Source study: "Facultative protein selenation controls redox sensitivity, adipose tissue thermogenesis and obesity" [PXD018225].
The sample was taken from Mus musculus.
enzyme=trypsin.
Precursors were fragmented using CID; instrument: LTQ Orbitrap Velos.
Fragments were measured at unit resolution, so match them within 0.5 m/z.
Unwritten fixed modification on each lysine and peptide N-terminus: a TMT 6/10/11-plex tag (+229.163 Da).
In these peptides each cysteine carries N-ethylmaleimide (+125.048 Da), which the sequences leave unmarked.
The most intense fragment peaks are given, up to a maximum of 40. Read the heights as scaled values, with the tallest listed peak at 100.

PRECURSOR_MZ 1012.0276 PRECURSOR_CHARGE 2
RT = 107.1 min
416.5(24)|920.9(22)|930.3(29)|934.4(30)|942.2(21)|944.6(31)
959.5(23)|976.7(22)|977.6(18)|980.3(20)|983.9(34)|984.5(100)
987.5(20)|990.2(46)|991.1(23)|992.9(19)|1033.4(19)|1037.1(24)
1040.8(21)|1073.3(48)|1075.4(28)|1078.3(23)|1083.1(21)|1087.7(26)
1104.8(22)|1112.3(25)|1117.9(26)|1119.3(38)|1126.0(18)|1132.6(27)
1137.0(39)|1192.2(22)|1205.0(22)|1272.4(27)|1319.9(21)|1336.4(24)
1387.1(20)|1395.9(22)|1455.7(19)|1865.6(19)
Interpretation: ADSQFLVEIMEINER - high, 90%
Modified residues: only the fixed ones; Mass error: +5.5 ppm; Matched intensity: 14%; Backbone bonds with an ion: 3 of 14; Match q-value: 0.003; Source protein: Iron-sulfur cluster co-chaperone protein HscB (Hscb, Q8K3A0); Taxon: Mus musculus; Neutral mass: 2022.041 Da
Fragment annotation: 990.2 (b7+), 991.1 (b7+ 13C), 1033.4 (y8+), 1119.3 (b8+), 1132.6 (y9+)